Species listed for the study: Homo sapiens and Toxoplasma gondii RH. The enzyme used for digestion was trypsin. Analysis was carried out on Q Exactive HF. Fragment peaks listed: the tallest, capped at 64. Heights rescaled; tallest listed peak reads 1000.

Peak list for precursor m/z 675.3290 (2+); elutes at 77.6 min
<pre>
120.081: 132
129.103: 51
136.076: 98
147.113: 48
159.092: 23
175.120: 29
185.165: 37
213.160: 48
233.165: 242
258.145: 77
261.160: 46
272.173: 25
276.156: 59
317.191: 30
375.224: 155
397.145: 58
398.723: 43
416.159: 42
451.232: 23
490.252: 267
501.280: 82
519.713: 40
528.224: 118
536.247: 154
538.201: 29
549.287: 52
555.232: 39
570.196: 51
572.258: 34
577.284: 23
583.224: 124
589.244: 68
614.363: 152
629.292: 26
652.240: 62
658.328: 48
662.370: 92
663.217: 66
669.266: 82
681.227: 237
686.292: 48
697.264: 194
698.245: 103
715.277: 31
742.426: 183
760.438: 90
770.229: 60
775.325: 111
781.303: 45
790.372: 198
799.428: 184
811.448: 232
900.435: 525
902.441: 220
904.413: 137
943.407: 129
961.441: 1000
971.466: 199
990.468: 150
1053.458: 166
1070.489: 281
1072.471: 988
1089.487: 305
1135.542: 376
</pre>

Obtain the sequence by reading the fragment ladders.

The neutral mass of the precursor (m/z 675.3290, 2+) is 1348.643 Da.

From the C-terminus, the y series, with water plus one proton (19.018) as its origin:
y1 147.113: +128.095 = K
y2 276.156: +129.043 = E
y3 375.224: +99.068 = V
y4 490.252: +115.028 = D
y6 790.372: +300.120 = possibly H + Y, or N + W
y7 904.413: +114.041 = N
y8 961.441: +57.028 = G
y9 1089.487: +128.046 = Q
Beyond the last y ion, up to the whole peptide (MH+): 260.16 = possibly F + L/I

Putting the steps together: <260.16>QGN<300.120>DVEK. This is not a full sequence.

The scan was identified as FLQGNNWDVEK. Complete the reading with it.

260.16: FL, 260.152 by calculation
300.120: NW, 300.122 by calculation
Its calculated mass is 1348.641 Da, and the precursor gives 1348.643.

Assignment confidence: 99%
Interpreted peaks:
120.081  F immonium
129.103  y1-18
147.113  y1
159.092  W immonium
233.165  a2
258.145  y2-18
261.160  b2
276.156  y2
375.224  y3
416.159  int(NWD)
490.252  y4
536.247  y9-18^2+
790.372  y6
904.413  y7
961.441  y8
1072.471  y9-17
1089.487  y9